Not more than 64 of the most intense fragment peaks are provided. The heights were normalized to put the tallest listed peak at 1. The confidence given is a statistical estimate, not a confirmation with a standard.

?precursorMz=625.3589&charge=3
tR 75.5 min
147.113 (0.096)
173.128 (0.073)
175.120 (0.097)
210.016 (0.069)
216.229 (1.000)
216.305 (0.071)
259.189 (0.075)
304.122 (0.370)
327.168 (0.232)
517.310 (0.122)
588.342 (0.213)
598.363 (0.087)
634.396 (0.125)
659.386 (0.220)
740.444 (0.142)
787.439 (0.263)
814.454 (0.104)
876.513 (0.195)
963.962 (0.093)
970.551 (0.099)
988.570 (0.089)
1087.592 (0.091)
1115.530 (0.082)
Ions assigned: y1 +R at 175.12 | y5 at 517.31 | y6 +A at 588.34 | y7 +A at 659.39 | y8 +Q at 787.44 | b5 at 598.36 | b7 +AA at 740.44 | b9 +FT at 988.57 | b9-H2O at 970.55
Candidate sequences:
#1 RQISIAAFTVQAAAGTLR (probable, 90%)
Modifications: none
Elemental formula: C82H140N26O24
Calculated monoisotopic mass: 1873.0534 Da
Cleavages seen: 8 of 17
Protein match: glutamate carboxypeptidase II (FOLH1, F1MUP1)
Protein's organism: Bos taurus
Residues whose order the peaks leave open: R1-I5, F8-T9, A14-L17

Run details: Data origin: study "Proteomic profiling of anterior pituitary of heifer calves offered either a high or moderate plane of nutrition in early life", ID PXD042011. Biological source: Bos taurus. Recorded for this sample: material: anterior pituitary; time: 21 weeks of age. The digest was prepared with trypsin. The spectra come from Q Exactive HF, and fragmentation was by HCD.